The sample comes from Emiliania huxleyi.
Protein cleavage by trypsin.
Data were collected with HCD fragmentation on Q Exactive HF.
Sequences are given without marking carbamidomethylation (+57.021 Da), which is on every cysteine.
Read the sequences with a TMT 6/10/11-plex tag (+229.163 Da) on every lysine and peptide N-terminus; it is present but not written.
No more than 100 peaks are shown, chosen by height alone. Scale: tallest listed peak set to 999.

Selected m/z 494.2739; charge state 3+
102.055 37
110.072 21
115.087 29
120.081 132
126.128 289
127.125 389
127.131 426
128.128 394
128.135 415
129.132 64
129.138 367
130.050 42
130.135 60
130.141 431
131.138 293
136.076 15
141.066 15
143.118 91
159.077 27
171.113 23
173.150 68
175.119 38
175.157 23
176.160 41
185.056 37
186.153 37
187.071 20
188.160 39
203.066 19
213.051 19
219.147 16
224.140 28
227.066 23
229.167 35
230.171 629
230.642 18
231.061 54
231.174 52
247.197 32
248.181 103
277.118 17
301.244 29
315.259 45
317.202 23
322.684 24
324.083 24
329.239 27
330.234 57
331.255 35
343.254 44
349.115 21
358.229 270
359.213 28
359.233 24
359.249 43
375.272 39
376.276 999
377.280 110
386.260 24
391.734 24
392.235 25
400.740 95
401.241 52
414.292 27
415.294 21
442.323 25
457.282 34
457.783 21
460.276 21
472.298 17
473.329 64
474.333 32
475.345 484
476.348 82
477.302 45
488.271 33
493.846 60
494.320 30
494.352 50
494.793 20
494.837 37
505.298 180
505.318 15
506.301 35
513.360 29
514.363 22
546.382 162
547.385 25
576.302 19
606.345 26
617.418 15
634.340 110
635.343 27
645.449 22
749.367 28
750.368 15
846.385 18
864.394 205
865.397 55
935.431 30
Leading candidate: QFEDDAAVK
Match probability: 0.99
Modified residues: only the fixed ones; Chemical formula: C60[13C]8H107N13[15N]2O21; Error: +1.6 ppm; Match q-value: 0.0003
Annotation: {"102.055": "E immonium", "120.081": "F immonium", "126.128": "tag reporter", "127.125": "tag reporter", "127.131": "tag reporter", "128.128": "tag reporter", "128.135": "tag reporter", "129.132": "tag reporter", "129.138": "tag reporter", "130.135": "tag reporter", "130.141": "tag reporter", "131.138": "tag reporter", "143.118": "internal AV-CO", "159.077": "internal DA-CO", "171.113": "internal AV", "187.071": "internal DA", "203.066": "internal DD-CO", "230.171": "cleaved tag", "231.061": "internal DD", "231.174": "cleaved tag isotope", "277.118": "internal FE", "330.234": "a1", "358.229": "b1", "359.233": "b1 isotope", "359.249": "y1-NH3", "376.276": "y1", "377.280": "y1 isotope", "475.345": "y2", "476.348": "y2 isotope", "477.302": "a2", "488.271": "precursor-H2O+++", "505.298": "b2", "506.301": "b2 isotope", "546.382": "y3", "547.385": "y3 isotope", "606.345": "a3", "617.418": "y4", "634.340": "b3", "635.343": "b3 isotope", "749.367": "b4", "750.368": "b4 isotope", "846.385": "b5-H2O", "864.394": "b5", "865.397": "b5 isotope", "935.431": "b6"}